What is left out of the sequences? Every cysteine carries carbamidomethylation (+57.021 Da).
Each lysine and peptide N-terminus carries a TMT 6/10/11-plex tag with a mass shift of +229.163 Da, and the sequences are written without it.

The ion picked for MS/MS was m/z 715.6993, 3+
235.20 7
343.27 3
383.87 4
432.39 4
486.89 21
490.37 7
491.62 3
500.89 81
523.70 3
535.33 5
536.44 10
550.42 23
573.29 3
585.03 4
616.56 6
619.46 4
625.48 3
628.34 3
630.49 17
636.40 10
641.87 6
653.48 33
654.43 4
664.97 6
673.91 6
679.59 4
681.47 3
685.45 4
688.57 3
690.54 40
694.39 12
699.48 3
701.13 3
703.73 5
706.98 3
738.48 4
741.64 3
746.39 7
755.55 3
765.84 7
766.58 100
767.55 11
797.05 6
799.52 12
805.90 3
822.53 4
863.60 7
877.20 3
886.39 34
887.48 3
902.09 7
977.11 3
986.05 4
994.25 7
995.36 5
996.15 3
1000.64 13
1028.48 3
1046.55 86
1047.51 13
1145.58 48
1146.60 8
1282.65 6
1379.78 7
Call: LFYLPHVCSYTCLSR
Probability: 99%
PTMs: only the fixed ones
Molecular formula: C95[13C]4H150N23[15N]O25S2
Calculated mass: 2144.0750 Da
Precursor mass error: +0.5 ppm
Bond coverage: 12 of 14
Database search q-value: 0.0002
Source protein: Histone-lysine N-methyltransferase SETDB1 (SETDB1, Q15047)
Position in protein: 571-585
Protein's organism: Homo sapiens
Interpreted peaks:
343.27 b1
490.37 b2
500.89 b6++
523.70 y8++
535.33 y4
550.42 b7++
573.29 y9++
625.48 a3
630.49 b8++
636.40 y5
641.87 y10++
653.48 b3
654.43 b3 13C
664.97 b9-H2O++
673.91 b9++
690.54 y11++
755.55 b10++
766.58 b4
767.55 b4 13C
799.52 y6
805.90 b11++
863.60 b5
886.39 y7
887.48 y7 13C
902.09 y14++
986.05 b14++
1000.64 b6
1028.48 y8-H2O
1046.55 y8
1047.51 y8 13C
1145.58 y9
1146.60 y9 13C
1282.65 y10
1379.78 y11

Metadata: The sample was obtained from Homo sapiens. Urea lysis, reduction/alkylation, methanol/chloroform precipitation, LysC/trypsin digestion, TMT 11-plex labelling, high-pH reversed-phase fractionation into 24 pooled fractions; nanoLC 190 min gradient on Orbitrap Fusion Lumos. Recorded for this sample: run type: fraction series; strain: Jurkat; material: cells; health: T-cell acute lymphoblastic leukemia cell line; time: 4 hours; tmt channels: vehicle (DMSO) x3, ALV1 1 µM, ALV2 1 µM; fraction: 20. The protease used was trypsin. Acquired on Orbitrap Fusion Lumos with CID. Fragment m/z values are accurate only to about 0.5.